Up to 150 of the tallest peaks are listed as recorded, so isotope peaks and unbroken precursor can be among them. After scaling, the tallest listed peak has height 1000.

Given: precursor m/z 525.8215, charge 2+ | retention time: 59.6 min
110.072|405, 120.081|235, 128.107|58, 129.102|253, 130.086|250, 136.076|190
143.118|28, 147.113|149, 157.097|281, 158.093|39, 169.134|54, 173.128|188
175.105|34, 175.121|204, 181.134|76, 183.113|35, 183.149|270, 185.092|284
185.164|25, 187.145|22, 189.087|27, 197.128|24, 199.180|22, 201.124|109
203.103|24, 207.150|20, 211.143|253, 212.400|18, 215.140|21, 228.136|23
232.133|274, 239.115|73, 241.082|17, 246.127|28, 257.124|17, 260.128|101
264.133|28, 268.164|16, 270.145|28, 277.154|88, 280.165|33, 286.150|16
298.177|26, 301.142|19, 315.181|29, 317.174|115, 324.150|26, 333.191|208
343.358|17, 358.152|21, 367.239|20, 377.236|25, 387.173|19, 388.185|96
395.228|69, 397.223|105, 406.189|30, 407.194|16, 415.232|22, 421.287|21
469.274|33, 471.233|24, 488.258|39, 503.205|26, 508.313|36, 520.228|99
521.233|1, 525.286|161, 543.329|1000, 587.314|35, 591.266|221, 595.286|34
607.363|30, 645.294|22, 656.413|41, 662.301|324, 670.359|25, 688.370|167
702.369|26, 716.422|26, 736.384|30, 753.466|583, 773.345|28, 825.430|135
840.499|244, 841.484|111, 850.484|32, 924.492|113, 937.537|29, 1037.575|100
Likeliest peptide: IPSPIPLWK
Assignment confidence: 99%
Molecular formula: C53H83N11O11
Monoisotopic mass: 1049.6274 Da
Intensity explained: 40%
Cleavages seen: 7 of 8
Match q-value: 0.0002
Protein: Transmembrane protein 256 homolog (LOC552441, A0A7M7L5R9)
Organism: Apis mellifera
Explained peaks: 147.11 y1; 333.19 y2; 543.33 y4; 656.41 y5; 753.47 y6; 377.24 y6++; 840.50 y7; 469.27 y8++; 211.14 b2; 298.18 b3; 395.23 b4; 508.31 b5; 129.10 y1-H2O; 130.09 y1-NH3; 315.18 y2-H2O; 280.17 b3-H2O; 183.15 a2; 397.22 internal PLW; 607.36 internal PIPLW

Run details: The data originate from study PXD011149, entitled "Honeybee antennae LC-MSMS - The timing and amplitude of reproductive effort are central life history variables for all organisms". The sample was obtained from Apis mellifera. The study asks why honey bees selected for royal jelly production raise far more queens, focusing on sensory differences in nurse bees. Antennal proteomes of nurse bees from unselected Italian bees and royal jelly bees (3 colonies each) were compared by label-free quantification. Protein cleavage by trypsin. Note that the instrument was Q Exactive.